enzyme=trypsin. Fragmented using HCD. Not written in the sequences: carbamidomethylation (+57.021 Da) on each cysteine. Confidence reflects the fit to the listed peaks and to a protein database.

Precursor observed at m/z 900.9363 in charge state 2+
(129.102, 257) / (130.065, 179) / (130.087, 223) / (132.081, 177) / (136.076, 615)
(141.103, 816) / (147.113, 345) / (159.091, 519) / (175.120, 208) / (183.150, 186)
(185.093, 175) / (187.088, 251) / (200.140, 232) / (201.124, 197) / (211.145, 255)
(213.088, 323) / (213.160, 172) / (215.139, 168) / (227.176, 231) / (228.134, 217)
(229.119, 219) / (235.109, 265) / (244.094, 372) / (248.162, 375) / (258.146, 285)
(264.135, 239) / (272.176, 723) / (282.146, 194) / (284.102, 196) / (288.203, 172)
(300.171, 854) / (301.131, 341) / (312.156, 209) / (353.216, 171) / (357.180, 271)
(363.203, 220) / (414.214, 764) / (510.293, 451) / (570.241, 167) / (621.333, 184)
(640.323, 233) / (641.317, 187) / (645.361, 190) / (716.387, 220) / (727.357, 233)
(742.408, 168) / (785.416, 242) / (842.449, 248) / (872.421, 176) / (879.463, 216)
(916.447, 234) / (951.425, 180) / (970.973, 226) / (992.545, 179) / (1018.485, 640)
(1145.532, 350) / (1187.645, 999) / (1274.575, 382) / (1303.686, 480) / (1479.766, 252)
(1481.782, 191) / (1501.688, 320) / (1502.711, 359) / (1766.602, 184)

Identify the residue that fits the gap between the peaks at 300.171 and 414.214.
The gap equals 114.043 and corresponds to asparagine (N), which has a residue mass of 114.043.

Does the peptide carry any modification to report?
No.

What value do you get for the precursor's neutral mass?
1799.858 Da, where the mass equals 2 times (m/z − 1.00728).

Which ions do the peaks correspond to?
[(147.113, "y1 +K"), (248.162, "y2 +T"), (510.293, "y4 +YV"), (785.416, "y6 +FQ"), (1145.532, "y9 +NDM"), (1274.575, "y10 +E"), (300.171, "b2 +IW"), (414.214, "b3 +N"), (129.102, "y1-H2O"), (130.087, "y1-NH3"), (272.176, "a2"), (357.180, "internal NLE"), (570.241, "internal MFQY"), (136.076, "imm. Y"), (159.091, "imm. W")]

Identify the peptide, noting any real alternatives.
IWNLENDMFQYVTK [99%]

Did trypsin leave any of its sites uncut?
It has none.